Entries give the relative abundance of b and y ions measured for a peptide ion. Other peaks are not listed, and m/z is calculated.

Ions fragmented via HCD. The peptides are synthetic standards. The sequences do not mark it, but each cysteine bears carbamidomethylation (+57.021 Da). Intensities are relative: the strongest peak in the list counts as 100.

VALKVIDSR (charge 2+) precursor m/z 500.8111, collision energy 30
171.113:20 = b2,
175.119:10 = y1,
262.151:100 = y2,
284.197:6 = b3,
359.216:21 = y6(2+),
377.178:6 = y3,
412.292:9 = b4,
415.758:30 = y7(2+),
451.277:27 = y8(2+),
490.262:27 = y4,
511.360:15 = b5,
589.330:59 = y5,
624.444:4 = b6,
717.425:31 = y6,
739.471:30 = b7,
830.509:15 = y7,
901.547:4 = y8

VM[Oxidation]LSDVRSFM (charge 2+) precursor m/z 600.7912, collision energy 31
150.058:7 = y1,
247.111:60 = b2,
297.127:2 = y2,
360.195:9 = b3,
447.227:2 = b4,
452.731:2 = b8(2+),
540.260:7 = y4,
551.257:10 = y9(2+),
562.254:2 = b5,
639.328:37 = y5,
754.355:14 = y6,
841.387:55 = y7,
904.456:3 = b8,
954.471:100 = y8,
1051.524:2 = b9,
1101.507:7 = y9

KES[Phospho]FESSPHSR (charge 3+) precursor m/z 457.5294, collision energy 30
175.119:15 = y1,
200.109:17 = y3(2+),
248.635:89 = y4(2+),
258.145:11 = b2,
262.151:22 = y2,
292.151:11 = y5(2+),
335.667:14 = y6(2+),
399.210:45 = y3,
496.263:100 = y4,
583.295:25 = y5,
670.327:39 = y6,
701.254:7 = b5,
799.369:7 = y7

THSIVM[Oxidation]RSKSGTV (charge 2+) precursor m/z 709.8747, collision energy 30
239.114:100 = b2,
326.146:31 = b3,
421.221:11 = b7(2+),
439.230:11 = b4,
528.785:15 = b9(2+),
572.301:24 = b10(2+),
651.335:30 = b12(2+),
659.351:20 = y12(2+),
881.451:14 = y8,
980.519:15 = y9,
1093.603:16 = y10,
1180.635:47 = y11

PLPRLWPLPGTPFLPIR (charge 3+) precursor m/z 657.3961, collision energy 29
175.119:4 = y1,
211.144:22 = b2,
308.197:1 = b3,
371.734:37 = y6(2+),
382.234:21 = b6(2+),
385.256:14 = y3,
422.258:7 = y7(2+),
430.761:83 = b7(2+),
464.298:2 = b4,
487.303:18 = b8(2+),
498.340:10 = y4,
499.295:35 = y9(2+),
535.829:4 = b9(2+),
564.340:3 = b10(2+),
577.382:4 = b5,
614.864:3 = b11(2+),
645.408:13 = y5,
697.403:1 = y12(2+),
742.461:87 = y6,
763.461:53 = b6,
843.509:7 = y7,
860.514:2 = b7,
880.522:43 = y15(2+),
900.530:17 = y8,
937.064:2 = y16(2+),
973.598:76 = b8,
997.583:100 = y9,
1110.667:2 = y10,
1127.672:3 = b10,
1207.720:2 = y11,
1228.720:8 = b11

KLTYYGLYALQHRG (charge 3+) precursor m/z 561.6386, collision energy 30
185.103:6 = y3(2+),
232.140:15 = y2,
242.186:15 = b2,
249.133:8 = y4(2+),
305.675:18 = y5(2+),
341.193:18 = y6(2+),
369.199:53 = y3,
422.725:32 = y7(2+),
497.258:81 = y4,
507.778:10 = y9(2+),
589.309:23 = y10(2+),
610.342:77 = y5,
669.361:8 = b5,
670.841:31 = y11(2+),
681.379:100 = y6,
721.365:68 = y12(2+),
726.382:35 = b6,
777.907:44 = y13(2+),
839.466:60 = b7,
844.442:58 = y7,
1002.529:23 = b8,
1014.548:15 = y9,
1073.567:19 = b9